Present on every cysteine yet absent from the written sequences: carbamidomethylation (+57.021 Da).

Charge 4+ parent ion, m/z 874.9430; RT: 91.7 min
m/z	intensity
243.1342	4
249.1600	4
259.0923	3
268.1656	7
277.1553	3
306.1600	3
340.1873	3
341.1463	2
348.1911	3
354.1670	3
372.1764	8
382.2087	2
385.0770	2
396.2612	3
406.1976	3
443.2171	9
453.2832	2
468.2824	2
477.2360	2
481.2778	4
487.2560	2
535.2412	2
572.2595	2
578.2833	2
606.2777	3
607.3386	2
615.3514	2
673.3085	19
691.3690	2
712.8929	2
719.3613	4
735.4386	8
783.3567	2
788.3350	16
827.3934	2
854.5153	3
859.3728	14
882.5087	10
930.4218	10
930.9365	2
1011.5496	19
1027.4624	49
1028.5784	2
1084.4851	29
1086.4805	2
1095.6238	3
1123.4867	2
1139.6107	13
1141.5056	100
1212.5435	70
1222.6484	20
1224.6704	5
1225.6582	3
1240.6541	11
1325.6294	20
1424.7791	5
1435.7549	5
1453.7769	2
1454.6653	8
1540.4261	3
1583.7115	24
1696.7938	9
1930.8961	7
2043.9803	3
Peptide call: GGVPAVKPELFEQTLAYIEELAGGPAADTEHMR - 0.99
Calculated mass: 3495.7344 Da | Precursor neutral mass: 3495.743 Da | Residues whose order the peaks leave open: G1-A5, K7-F11, Q13-T14, A16-Y17, P25-A26, M32-R33
Fragment ions:
  243.1342 int(EL)
  249.1600 int(YI-CO)
  259.0923 int(EE)
  268.1656 int(VPA)
  277.1553 int(YI)
  306.1600 y2
  340.1873 int(PEL)
  348.1911 int(LAY)
  354.1670 int(IEE-H2O)
  372.1764 int(IEE)
  382.2087 b5
  396.2612 int(PAVK)
  406.1976 int(YIE)
  443.2171 y3
  453.2832 a6
  468.2824 int(KPEL)
  477.2360 int(AYIE)
  481.2778 b6
  487.2560 int(PELF)
  535.2412 int(YIEE)
  572.2595 y4
  673.3085 y5
  783.3567 y15-H2O²⁺
  788.3350 y6
  859.3728 y7
  1027.4624 y9
  1084.4851 y10
  1095.6238 b11
  1123.4867 y11-H2O
  1141.5056 y11
  1212.5435 y12
  1224.6704 b12
  1325.6294 y13
  1435.7549 b14-H2O
  1453.7769 b14
  1454.6653 y14
  1583.7115 y15
  1696.7938 y16
  1930.8961 y18
  2043.9803 y19

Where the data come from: Experimental condition: organism: Treponema phagedenis; material: cell pellet. Digest: trypsin. Mass spectrometer: Q Exactive.